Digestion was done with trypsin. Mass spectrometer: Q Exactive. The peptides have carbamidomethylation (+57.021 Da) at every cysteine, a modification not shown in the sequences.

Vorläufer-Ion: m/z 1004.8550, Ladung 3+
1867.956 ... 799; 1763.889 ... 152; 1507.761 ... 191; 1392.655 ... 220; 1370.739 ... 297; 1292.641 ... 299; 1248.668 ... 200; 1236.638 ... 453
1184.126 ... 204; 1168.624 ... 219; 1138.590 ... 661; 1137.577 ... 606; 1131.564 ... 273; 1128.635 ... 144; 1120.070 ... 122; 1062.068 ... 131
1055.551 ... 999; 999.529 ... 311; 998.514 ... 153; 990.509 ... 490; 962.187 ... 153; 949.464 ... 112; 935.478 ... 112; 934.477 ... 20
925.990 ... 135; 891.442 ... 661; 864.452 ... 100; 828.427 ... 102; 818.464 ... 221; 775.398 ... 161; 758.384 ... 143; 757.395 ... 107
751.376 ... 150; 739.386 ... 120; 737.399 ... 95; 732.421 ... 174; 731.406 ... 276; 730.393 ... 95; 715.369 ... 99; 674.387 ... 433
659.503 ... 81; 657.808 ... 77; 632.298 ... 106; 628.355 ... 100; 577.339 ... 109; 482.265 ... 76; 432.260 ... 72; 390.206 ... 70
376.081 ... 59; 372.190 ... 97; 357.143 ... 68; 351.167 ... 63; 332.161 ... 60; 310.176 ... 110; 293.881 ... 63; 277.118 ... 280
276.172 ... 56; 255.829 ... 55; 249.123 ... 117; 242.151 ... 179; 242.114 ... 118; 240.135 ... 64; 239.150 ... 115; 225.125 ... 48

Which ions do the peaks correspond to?
242.11	int. PGS
242.15	int. LQ
249.12	a2
276.17	int. FK
277.12	b2
310.18	y2
357.14	int. PGSD
372.19	b3-H2O
390.21	b3
577.34	y5
628.36	b5-H2O
674.39	y6
731.41	y7
751.38	b13²⁺
757.40	b6-H2O
758.38	b6-NH3
775.40	b6
891.44	y8
934.48	y17²⁺
990.51	y9
998.51	y18²⁺
999.53	b8-H2O
1137.58	y10
1138.59	y10 13C
1184.13	y21²⁺
1236.64	y11
1867.96	y17

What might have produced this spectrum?
EFLQKELEKPGSDFKVFVCGPPGLYK 0.99